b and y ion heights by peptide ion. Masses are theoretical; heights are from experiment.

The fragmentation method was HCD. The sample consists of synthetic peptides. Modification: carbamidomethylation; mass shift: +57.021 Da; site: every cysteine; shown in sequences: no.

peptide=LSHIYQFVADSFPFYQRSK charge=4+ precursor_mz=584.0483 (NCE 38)
147.113 116 y1
201.123 117 b2
234.145 31 y2
338.182 509 b3
371.698 34 b6^2
390.246 80 y3
445.232 38 b7^2
449.223 27 y11^3
451.266 239 b4
463.248 635 y7^2
518.305 131 y4
536.782 85 y8^2
580.298 104 y9^2
614.330 142 b5
637.812 49 y10^2
673.330 139 y11^2
681.368 251 y5
722.865 34 y12^2
742.388 320 b6
828.436 225 y6
889.457 156 b7
925.489 999 y7
1072.557 45 y8
1159.589 48 y9

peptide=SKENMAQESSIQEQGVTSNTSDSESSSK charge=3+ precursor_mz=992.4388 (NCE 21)
408.209 127 y4
615.260 108 y12^2
624.284 95 y6
661.297 85 b6
731.828 134 b13^2
789.356 101 b7
795.857 244 b14^2
821.856 194 y16^2
824.368 414 b15^2
826.342 190 y8
873.902 623 b16^2
885.885 231 y17^2
918.399 120 b8
924.426 579 b17^2
927.390 220 y9
967.942 114 b18^2
1024.963 87 b19^2
1041.433 190 y10
1075.487 128 b20^2
1128.465 288 y11
1158.010 100 y22^2
1205.547 226 b11
1229.513 999 y12
1328.581 104 y13
1385.603 308 y14

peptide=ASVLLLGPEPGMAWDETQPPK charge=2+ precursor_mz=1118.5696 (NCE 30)
244.166 190 y2
258.145 337 b3
341.218 999 y3
371.229 662 b4
484.313 356 b5
597.397 44 b6
678.816 334 y12^2
699.367 152 y6
791.864 68 y14^2
814.394 54 y7
876.917 48 y16^2
1000.473 85 y8
1071.510 80 y9
1356.625 553 y12
1582.721 375 y14
1639.742 386 y15
1752.826 52 y16

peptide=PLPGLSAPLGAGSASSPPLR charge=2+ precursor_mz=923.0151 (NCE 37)
175.119 262 y1
211.144 239 b2
365.218 87 b4
482.309 225 y4
605.333 75 y13^2
636.372 65 b7
871.463 139 y9
942.500 120 y10
999.522 256 y11
1112.606 97 y12
1209.659 999 y13
1280.696 155 y14
1367.728 219 y15
1537.833 67 y17
1634.886 53 y18

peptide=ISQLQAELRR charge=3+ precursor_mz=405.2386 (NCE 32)
175.119 126 y1
201.123 37 b2
222.656 28 y3^2
287.177 6 y4^2
322.696 32 y5^2
329.182 35 b3
331.220 7 y2
386.725 70 y6^2
443.267 178 y7^2
444.304 32 y3
507.296 202 y8^2
550.812 999 y9^2
573.347 14 y4
644.384 42 y5
772.442 31 y6
885.526 23 y7

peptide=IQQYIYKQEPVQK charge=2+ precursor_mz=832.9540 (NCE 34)
147.113 294 y1
242.150 914 b2
275.171 282 y2
370.208 551 b3
374.240 75 y3
471.293 999 y4
533.272 360 b4
600.335 89 y5
646.356 118 b5
712.383 110 y11^2
728.394 167 y6
856.489 319 y7
1019.552 541 y8
1132.636 324 y9
1194.615 106 b9
1295.699 307 y10

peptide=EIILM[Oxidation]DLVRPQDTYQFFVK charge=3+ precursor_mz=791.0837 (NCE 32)
147.113 299 y1
197.128 272 y3^2
243.134 999 b2
246.181 275 y2
356.218 324 b3
393.250 199 y3
469.302 43 b4
540.318 141 y4
616.337 11 b5
636.817 57 y10^2
668.377 56 y5
714.867 423 y11^2
731.364 37 b6
764.401 499 y12^2
820.943 394 y13^2
831.440 60 y6
844.448 12 b7
878.457 896 y14^2
932.488 149 y7
951.975 996 y15^2
1008.517 771 y16^2
1047.515 50 y8
1065.059 379 y17^2
1272.626 141 y10

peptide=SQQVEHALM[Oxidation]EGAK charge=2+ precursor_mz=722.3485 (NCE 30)
147.113 368 y1
216.098 999 b2
218.150 176 y2
275.171 305 y3
344.156 955 b3
404.214 201 y4
443.225 385 b4
501.240 55 y9^2
550.774 69 y10^2
551.249 183 y5
572.267 71 b5
613.777 63 b11^2
614.803 456 y11^2
664.333 270 y6
678.832 82 y12^2
709.326 310 b6
735.371 509 y7
780.363 311 b7
872.429 756 y8
893.448 265 b8
1001.472 902 y9
1040.483 96 b9
1100.541 519 y10
1228.599 293 y11
1297.584 223 b12

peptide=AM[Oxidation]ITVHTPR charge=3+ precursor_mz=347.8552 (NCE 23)
175.119 41 y1
187.113 22 y3^2
219.080 185 b2
255.643 217 y4^2
272.172 197 y2
305.177 153 y5^2
332.164 11 b3
335.173 28 b6^2
355.701 325 y6^2
373.219 284 y3
385.697 7 b7^2
412.243 999 y7^2
433.212 14 b4
485.761 518 y8^2
510.278 273 y4
532.280 8 b5
609.347 153 y5
710.394 200 y6
823.478 10 y7

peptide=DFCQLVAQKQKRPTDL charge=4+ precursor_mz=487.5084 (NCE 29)
132.102 425 y1
263.103 134 b2
395.563 42 y10^3
423.133 99 b3
428.586 91 y11^3
429.246 29 y7^2
445.229 44 y4
466.281 58 y12^3
493.293 76 y8^2
508.967 22 y13^3
551.192 160 b4
557.322 168 y9^2
562.310 764 y14^3
567.635 39 b14^3
592.841 999 y10^2
601.330 105 y5
605.977 55 b15^3
611.333 59 y15^3
642.375 649 y11^2
698.917 338 y12^2
729.425 77 y6
762.946 75 y13^2
857.484 61 y7
985.579 37 y8

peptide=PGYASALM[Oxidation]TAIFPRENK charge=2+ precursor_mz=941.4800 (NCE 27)
155.081 137 b2
261.156 115 y2
318.145 301 b3
389.182 353 b4
547.251 333 b6
643.352 999 y5
660.335 391 b7
790.421 865 y6
807.371 121 b8
864.443 99 y15^2
868.427 97 b16^2
892.954 205 y16^2
903.505 411 y7
974.542 210 y8
979.455 140 b10
1075.589 461 y9
1092.539 308 b11
1222.625 468 y10
1239.608 330 b12
1335.709 317 y11
1406.746 300 y12
1493.778 146 y13
1564.815 122 y14

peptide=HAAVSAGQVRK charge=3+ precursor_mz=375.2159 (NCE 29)
147.113 224 y1
209.103 527 b2
280.140 370 b3
379.209 460 b4
402.282 449 y3
466.241 506 b5
530.341 162 y4
587.362 999 y5
658.399 149 y6
745.432 518 y7

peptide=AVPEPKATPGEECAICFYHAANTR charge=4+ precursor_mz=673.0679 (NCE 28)
171.113 179 b2
175.119 76 y1
268.166 49 b3
327.163 24 y8^3
335.175 59 y6^2
390.210 29 y3
416.707 35 y7^2
461.247 68 y4
490.241 42 y8^2
532.284 136 y5
538.238 27 y13^3
570.256 231 y9^2
626.798 280 y10^2
632.610 330 y16^3
662.317 251 y11^2
666.293 53 y17^3
669.343 163 y6
742.332 323 y12^2
765.021 999 y20^3
806.853 162 y13^2
832.406 106 y7
840.386 699 y22^3
899.885 54 y15^2
948.412 233 y16^2
948.515 239 b10
979.474 72 y8
998.936 49 y17^2
1034.454 96 y18^2
1139.505 85 y9
1147.028 54 y20^2
1252.589 30 y10
1483.657 23 y12

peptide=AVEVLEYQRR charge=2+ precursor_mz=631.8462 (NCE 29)
171.113 702 b2
175.119 769 y1
300.155 997 b3
331.220 45 y2
376.196 38 y5^2
399.224 445 b4
432.738 193 y6^2
459.279 31 y3
482.272 999 y7^2
512.308 100 b5
546.793 416 y8^2
596.328 159 y9^2
622.342 596 y4
641.350 149 b6
751.385 184 y5
864.469 216 y6
963.537 129 y7
1088.573 418 b9
1092.580 120 y8